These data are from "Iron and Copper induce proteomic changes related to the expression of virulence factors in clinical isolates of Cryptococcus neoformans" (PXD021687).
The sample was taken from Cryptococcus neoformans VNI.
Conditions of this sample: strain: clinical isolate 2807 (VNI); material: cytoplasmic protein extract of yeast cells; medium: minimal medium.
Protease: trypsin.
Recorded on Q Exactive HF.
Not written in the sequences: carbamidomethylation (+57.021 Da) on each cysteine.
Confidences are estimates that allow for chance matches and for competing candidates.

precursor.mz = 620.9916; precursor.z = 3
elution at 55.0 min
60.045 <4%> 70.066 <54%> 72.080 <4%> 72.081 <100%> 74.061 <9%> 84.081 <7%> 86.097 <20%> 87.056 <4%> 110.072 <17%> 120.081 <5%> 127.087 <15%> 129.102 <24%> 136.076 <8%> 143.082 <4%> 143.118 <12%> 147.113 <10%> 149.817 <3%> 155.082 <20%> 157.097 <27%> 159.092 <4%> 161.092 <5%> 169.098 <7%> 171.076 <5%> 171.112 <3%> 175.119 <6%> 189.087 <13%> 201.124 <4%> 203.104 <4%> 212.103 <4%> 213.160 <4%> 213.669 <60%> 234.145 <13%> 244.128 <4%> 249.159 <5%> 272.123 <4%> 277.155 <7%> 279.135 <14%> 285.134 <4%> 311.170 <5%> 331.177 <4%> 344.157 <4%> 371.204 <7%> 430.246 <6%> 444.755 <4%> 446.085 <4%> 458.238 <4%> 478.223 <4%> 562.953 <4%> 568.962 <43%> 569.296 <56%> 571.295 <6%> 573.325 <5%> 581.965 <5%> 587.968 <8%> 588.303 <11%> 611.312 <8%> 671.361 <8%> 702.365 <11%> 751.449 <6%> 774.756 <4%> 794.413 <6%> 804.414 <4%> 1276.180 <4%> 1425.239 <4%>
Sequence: VGPGFEEGVTHGPLIHSK - 99%
PTMs: none | Theoretical neutral mass: 1859.9530 Da | Precursor error: -0.0 ppm | Share of listed intensity explained: 67% | Bond coverage: 11 of 17 | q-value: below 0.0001 | Protein: succinate-semialdehyde dehydrogenase [NAD(P)(+)] (CNAG_01027, J9VTS1) | Protein positions: 392-409 | Organism: Cryptococcus neoformans | Residues whose order the peaks leave open: G8-T10, G12-I15
Ion assignments:
mz,ion
60.05,Imm-S
70.07,Imm-P
72.08,Imm-V
74.06,y1(2+)
84.08,Imm-K-NH3
86.10,Imm-L/I
110.07,Imm-H
120.08,Imm-F
127.09,internal GP-CO
129.10,a2
147.11,y1
155.08,internal GP
157.10,b2
201.12,internal VT
212.10,internal GPG
234.15,y2
311.17,b4
371.20,y3
430.25,a5
444.76,y8(2+)
458.24,b5
568.96,y16(3+)
569.30,y16(3+)+i
573.33,y11(2+)
587.97,y17(3+)
588.30,y17(3+)+i
702.37,y13(2+)
751.45,y7
804.41,y15(2+)